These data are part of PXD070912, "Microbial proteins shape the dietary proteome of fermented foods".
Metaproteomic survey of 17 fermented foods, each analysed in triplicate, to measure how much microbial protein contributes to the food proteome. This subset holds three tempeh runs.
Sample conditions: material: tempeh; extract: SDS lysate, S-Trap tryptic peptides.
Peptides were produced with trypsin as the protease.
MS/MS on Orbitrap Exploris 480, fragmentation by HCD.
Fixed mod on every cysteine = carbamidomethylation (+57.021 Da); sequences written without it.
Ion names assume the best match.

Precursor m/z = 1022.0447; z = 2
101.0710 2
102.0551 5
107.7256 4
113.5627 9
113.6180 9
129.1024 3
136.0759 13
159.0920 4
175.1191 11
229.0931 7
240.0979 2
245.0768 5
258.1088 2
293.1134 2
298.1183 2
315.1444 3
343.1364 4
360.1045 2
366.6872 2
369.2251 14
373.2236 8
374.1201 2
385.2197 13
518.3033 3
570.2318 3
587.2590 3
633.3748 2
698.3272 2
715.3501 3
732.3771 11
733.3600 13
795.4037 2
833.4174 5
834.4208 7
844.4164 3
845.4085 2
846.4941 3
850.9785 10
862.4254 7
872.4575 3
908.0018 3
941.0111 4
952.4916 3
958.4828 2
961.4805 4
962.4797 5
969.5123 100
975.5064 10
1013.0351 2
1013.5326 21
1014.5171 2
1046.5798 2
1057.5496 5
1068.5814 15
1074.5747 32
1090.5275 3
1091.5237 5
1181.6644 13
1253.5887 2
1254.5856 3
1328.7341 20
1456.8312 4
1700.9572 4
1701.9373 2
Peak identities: 175.1191: y1 +R, 518.3033: y4 +SQK, 872.4575: y7 +PQE, 969.5123: y8 +P, 1068.5814: y9 +V, 1181.6644: y10 +L, 1328.7341: y11 +F, 1456.8312: y12 +K, 1700.9572: y14 +PF, 850.9785: y14++, 908.0018: y15++ +N, 229.0931: b2 +NN, 343.1364: b3 +N, 587.2590: b5 +PF, 715.3501: b6 +K, 862.4254: b7 +F, 975.5064: b8 +L, 1074.5747: b9 +V, 952.4916: y8-NH3, 570.2318: b5-NH3, 698.3272: b6-NH3, 844.4164: b7-H2O, 958.4828: b8-NH3, 1057.5496: b9-NH3, 315.1444: a3, 834.4208: a7, 1046.5798: a9, 1013.0351: parent-H2O++, 1013.5326: parent-NH3++, 240.0979: int QE-H2O, 258.1088: int QE, 373.2236: int PFK, 633.3748: int PFKFL, 101.0710: Q immonium, 102.0551: E immonium
Peptide candidates: {"NNNPFKFLVPPQESQKR": "firm, 99%"}
Formula: C92H143N27O26
Theoretical neutral mass: 2042.0698 Da
Mass error: +2.5 ppm
Intensity explained: 68%
Cleavages seen: 10 of 16
Measured neutral mass: 2042.075 Da
Stretches of unproven order: P4-F5, P11-E13, S14-K16